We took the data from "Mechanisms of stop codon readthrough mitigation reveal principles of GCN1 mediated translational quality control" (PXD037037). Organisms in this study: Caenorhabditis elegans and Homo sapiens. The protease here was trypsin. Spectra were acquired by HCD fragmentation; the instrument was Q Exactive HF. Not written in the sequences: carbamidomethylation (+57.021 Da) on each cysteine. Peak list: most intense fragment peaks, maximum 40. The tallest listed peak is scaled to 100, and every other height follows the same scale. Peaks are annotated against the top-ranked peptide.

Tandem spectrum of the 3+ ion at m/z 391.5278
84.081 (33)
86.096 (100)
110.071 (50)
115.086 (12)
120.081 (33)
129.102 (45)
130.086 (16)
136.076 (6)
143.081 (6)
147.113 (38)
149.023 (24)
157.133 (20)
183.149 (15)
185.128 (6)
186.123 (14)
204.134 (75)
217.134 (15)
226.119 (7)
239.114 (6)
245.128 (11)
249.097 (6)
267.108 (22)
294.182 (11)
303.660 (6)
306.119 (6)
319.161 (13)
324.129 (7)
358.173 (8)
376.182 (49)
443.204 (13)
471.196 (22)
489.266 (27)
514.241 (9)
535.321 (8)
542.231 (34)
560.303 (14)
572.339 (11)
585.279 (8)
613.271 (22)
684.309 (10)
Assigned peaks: 86.096 (immonium L/I); 204.134 (y2); 110.071 (immonium H); 376.182 (y4); 129.102 (y1-H2O); 147.113 (y1); 542.231 (b5); 84.081 (immonium K-NH3); 120.081 (immonium F); 489.266 (y5); 267.108 (b2); 613.271 (b6); 471.196 (b4); 157.133 (int(AL-CO)); 130.086 (y1-NH3); 560.303 (y6); 186.123 (y2-H2O); 443.204 (a4); 319.161 (y3); 115.086 (int(AA-CO)); 684.309 (b7); 514.241 (a5); 585.279 (a6); 358.173 (y4-H2O); 324.129 (b3); 249.097 (b2-H2O); 185.128 (int(AL)); 239.114 (a2); 143.081 (int(AA)); 306.119 (b3-H2O)
Hits:
1. HEGFAAALGDGK [0.99]
Elemental formula: C51H77N15O17
Monoisotopic mass: 1171.5622 Da
Mass error: -0.5 ppm
Backbone bonds with an ion: 10 of 11
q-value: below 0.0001
Source protein: Large ribosomal subunit protein bL20m (MRPL20, Q9BYC9)
Position in protein: 125-136
Neutral mass: 1171.562 Da